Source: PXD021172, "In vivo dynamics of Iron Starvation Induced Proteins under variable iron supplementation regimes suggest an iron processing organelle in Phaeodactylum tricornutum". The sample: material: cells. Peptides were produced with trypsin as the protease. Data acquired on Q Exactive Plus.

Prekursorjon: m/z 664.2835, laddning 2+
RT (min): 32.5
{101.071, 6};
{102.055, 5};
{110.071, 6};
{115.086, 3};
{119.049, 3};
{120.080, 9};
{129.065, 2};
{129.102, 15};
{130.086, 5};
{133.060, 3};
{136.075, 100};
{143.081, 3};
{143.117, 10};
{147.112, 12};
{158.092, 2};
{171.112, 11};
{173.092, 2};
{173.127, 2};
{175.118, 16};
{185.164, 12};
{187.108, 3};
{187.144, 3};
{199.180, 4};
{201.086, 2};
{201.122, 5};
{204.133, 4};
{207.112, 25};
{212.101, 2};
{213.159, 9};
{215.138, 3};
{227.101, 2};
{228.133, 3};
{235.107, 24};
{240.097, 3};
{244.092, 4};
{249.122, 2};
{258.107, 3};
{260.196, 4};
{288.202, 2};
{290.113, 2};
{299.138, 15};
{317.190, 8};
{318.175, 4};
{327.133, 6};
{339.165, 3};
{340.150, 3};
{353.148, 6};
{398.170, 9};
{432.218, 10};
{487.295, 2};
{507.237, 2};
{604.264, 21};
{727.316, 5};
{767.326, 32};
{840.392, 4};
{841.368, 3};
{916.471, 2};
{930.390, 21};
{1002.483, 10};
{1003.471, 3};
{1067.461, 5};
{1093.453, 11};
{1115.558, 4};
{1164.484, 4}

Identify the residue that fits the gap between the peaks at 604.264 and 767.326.
Between the peaks lies a gap of 163.062, matching tyrosine (Y), for which the residue mass is 163.063.

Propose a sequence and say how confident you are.
YAYYYGDDAAR (99%)

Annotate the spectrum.
136.075 imm(Y), 767.326 y7, 207.112 a2, 235.107 b2, 930.390 y8, 604.264 y6, 175.118 y1, 299.138 int YY-CO, 1093.453 y9, 432.218 y4, 398.170 b3, 317.190 y3, 327.133 int YY, 1164.484 y10, 258.107 int DAA, 143.081 int AA, 115.086 int AA-CO, 158.092 y1-NH3

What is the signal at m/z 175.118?
That peak, m/z 175.118, is y1: the last residue (R), charge 1+.

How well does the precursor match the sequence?
m/z (calc) = 664.2831; error = +0.6 ppm.